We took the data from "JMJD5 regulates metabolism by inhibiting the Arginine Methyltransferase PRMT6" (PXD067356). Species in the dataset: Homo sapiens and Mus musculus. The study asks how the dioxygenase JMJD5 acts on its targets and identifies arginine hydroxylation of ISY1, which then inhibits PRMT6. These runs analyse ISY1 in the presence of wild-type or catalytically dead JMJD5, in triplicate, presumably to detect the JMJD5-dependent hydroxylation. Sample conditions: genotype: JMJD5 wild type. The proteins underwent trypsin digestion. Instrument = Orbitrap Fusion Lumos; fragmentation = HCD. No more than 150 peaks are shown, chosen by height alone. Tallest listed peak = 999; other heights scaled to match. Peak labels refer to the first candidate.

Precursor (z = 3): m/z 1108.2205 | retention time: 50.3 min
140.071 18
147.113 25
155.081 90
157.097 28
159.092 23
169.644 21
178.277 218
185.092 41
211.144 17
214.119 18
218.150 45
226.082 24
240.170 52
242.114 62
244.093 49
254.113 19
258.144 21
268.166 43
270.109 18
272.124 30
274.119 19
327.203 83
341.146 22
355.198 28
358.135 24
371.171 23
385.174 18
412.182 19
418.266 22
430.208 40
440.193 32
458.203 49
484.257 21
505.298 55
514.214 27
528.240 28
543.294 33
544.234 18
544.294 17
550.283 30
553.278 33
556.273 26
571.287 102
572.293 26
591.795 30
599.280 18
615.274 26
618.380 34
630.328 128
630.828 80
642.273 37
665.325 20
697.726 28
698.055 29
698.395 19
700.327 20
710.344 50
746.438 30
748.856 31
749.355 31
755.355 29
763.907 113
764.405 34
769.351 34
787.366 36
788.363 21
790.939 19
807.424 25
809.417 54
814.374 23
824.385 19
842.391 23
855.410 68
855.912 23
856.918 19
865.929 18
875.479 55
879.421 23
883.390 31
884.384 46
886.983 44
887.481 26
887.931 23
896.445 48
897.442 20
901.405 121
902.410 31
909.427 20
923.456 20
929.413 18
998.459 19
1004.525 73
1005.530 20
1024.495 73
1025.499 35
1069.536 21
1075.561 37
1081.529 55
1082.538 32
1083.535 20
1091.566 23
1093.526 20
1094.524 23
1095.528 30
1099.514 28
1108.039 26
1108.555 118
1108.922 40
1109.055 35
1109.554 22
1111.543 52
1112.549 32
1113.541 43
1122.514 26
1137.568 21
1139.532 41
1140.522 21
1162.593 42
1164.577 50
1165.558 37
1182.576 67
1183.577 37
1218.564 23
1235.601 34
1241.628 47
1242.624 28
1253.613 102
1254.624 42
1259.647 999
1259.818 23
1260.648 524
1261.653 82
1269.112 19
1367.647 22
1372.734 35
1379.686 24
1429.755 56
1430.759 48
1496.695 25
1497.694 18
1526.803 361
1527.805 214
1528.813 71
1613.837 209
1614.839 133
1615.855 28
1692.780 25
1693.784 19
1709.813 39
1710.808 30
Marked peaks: y(1) = 147.113 | internal PG = 155.081 | a(2) = 157.097 | immonium W = 159.092 | b(2) = 185.092 | internal PL = 211.144 | internal NV = 214.119 | y(2) = 218.150 | internal EN-H2O = 226.082 | internal SPG = 242.114 | internal EN = 244.093 | b(3)-H2O = 254.113 | internal PGI = 268.166 | b(3) = 272.124 | internal SW = 274.119 | internal ENP = 341.146 | internal SPGI = 355.198 | internal NEN = 358.135 | internal PSW = 371.171 | internal PSAE = 385.174 | y(4) = 418.266 | a(4) = 430.208 | b(4)-H2O = 440.193 | b(4) = 458.203 | internal PSWI = 484.257 | y(5) = 505.298 | internal PSAEE = 514.214 | a(5) = 543.294 | a(5) isotope = 544.294 | b(5)-H2O = 553.278 | b(5) = 571.287 | b(5) isotope = 572.293 | y(6) = 618.380 | y(12) 2+ = 630.328 | y(12) 2+ isotope = 630.828 | internal PSAEEQ = 642.273 | internal PSWISE = 700.327 | y(7) = 746.438 | y(15) 2+ = 763.907 | y(15) 2+ isotope = 764.405 | b(7)-H2O = 769.351 | b(7) = 787.366 | b(7) isotope = 788.363 | y(16) 2+ = 807.424 | y(8) = 875.479 | b(8)-H2O = 883.390 | b(8)-NH3 = 884.384 | b(8) = 901.405 | b(8) isotope = 902.410 | b(9) = 998.459 | y(9) = 1004.525 | y(9) isotope = 1005.530 | y(10) = 1075.561 | b(10)-H2O = 1093.526 | b(10)-NH3 = 1094.524 | b(10)-NH3 isotope = 1095.528 | b(10) = 1111.543 | b(10) isotope = 1112.549 | y(11) = 1162.593 | b(11)-H2O = 1164.577 | b(11)-NH3 = 1165.558 | b(11) = 1182.576 | b(11) isotope = 1183.577 | b(12)-H2O = 1235.601 | y(12)-H2O = 1241.628 | y(12)-H2O isotope = 1242.624 | b(12) = 1253.613 | b(12) isotope = 1254.624 | y(12) = 1259.647 | y(12) isotope = 1260.648 | y(12) 2nd isotope = 1261.653 | b(13) = 1367.647 | y(13) = 1372.734 | y(14) = 1429.755 | y(14) isotope = 1430.759 | b(14) = 1496.695 | b(14) isotope = 1497.694 | y(15) = 1526.803 | y(15) isotope = 1527.805 | y(15) 2nd isotope = 1528.813 | y(16) = 1613.837 | y(16) isotope = 1614.839 | y(16) 2nd isotope = 1615.855 | b(16)-NH3 = 1692.780 | b(16)-NH3 isotope = 1693.784 | b(16) = 1709.813 | b(16) isotope = 1710.808
Putative peptide: SPSWISENPLAANENVSPGIPSAEEQLSSIAK [secure]
Modifications: none
Chemical formula: C144H228N38O52
Share of listed intensity explained: 73%
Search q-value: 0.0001
From protein: Zinc finger protein ZFPM2 (ZFPM2, Q8WW38)
Organism: Homo sapiens
Neutral mass: 3321.640 Da
Residues whose order the peaks leave open: S1-P2, S6-E7, N15-V16, S29-I30